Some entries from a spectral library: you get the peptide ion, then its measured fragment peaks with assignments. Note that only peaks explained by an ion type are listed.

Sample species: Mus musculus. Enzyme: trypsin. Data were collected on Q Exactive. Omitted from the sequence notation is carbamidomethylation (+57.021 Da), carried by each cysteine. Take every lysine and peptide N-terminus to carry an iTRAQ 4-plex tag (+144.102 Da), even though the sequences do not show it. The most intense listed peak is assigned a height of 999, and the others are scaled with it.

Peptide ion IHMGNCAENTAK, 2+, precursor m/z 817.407
[110.071,585] [H immonium]; [145.108,632] [tag ion]; [230.198,151] [a(1)]; [232.075,44] [internal-CA]; [241.112,108] [internal-HM-CO];
[258.193,187] [b(1)]; [269.107,352] [internal-HM]; [275.081,51] [internal-NC]; [291.215,999] [y(1)]; [332.102,74] [internal-GNC];
[361.118,64] [internal-CAE]; [362.252,626] [y(2)]; [367.258,123] [a(2)]; [395.252,373] [b(2)]; [440.171,114] [internal-HMGN];
[445.288,72] [y(3)-H2O]; [463.299,391] [y(3)]; [498.299,54] [a(3)]; [526.293,70] [b(3)]; [559.334,65] [y(4)-H2O];
[560.317,138] [y(4)-NH3]; [577.343,401] [y(4)]; [583.315,45] [b(4)]; [688.371,82] [y(5)-H2O]; [688.812,78] [y(11)^2];
[697.357,144] [b(5)]; [706.386,231] [y(5)]; [777.423,175] [y(6)]; [829.391,55] [a(6)]; [857.389,68] [b(6)];
[937.454,156] [y(7)]; [1034.472,51] [y(8)-NH3]; [1051.498,62] [y(8)]; [1057.464,62] [b(8)]; [1090.510,46] [y(9)-H2O];
[1091.496,113] [y(9)-NH3]; [1108.519,357] [y(9)]; [1171.509,49] [b(9)]; [1222.534,97] [y(10)-NH3]; [1239.557,227] [y(10)];
[1376.618,108] [y(11)]
How sure: 99%